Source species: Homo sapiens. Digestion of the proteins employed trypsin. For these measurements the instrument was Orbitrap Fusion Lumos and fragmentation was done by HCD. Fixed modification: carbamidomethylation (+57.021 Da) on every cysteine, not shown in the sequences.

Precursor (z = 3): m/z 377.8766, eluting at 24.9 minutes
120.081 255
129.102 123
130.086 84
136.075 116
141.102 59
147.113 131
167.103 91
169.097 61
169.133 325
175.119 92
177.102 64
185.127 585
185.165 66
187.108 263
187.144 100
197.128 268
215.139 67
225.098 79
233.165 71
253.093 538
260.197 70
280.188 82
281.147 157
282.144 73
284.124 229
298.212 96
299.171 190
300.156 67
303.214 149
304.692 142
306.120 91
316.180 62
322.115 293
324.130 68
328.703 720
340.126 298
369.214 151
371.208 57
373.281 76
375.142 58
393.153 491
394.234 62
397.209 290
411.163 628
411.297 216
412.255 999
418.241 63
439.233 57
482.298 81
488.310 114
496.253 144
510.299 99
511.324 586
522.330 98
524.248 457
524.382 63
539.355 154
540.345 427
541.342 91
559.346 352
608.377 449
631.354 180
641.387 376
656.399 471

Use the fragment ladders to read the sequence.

The 3+ precursor ion, m/z 377.8766, has neutral mass 1130.608 Da.

y ladder as read from the C-terminus, with water plus a proton (19.018) as the base:
y1 185.127: +166.109 = R(+10.01)
y2 299.171: +114.044 = N
y3 412.255: +113.084 = L/I
y4 511.324: +99.069 = V
y5 608.377: +97.053 = P
Subtract the last y ion from the whole peptide (MH+): 523.24 = a gap, left open

In the b series, reading runs from the N-terminus and begins at a proton (1.007):
b2 253.093: +252.086 = a gap, perhaps D + H
b3 340.126: +87.033 = S
b4 411.163: +71.037 = A
b5 524.248: +113.085 = L/I

From these steps alone: [252.086 Da]SALPVLNR(+10). L = Leu or Ile.

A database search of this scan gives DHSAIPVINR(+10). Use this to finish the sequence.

The gap of 252.086 is DH, calculated 252.086.
Calculated mass 1130.607 Da; observed 1130.608 Da.

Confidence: 99%
Assigned peaks:
169.133	internal-PV-28
185.127	y1
197.128	internal-PV
225.098	a2
253.093	b2
282.144	y2-17
299.171	y2
304.692	y5(2+)
322.115	b3-18
340.126	b3
369.214	internal-SAIP
393.153	b4-18
411.163	b4
412.255	y3
496.253	a5
511.324	y4
524.248	b5
608.377	y5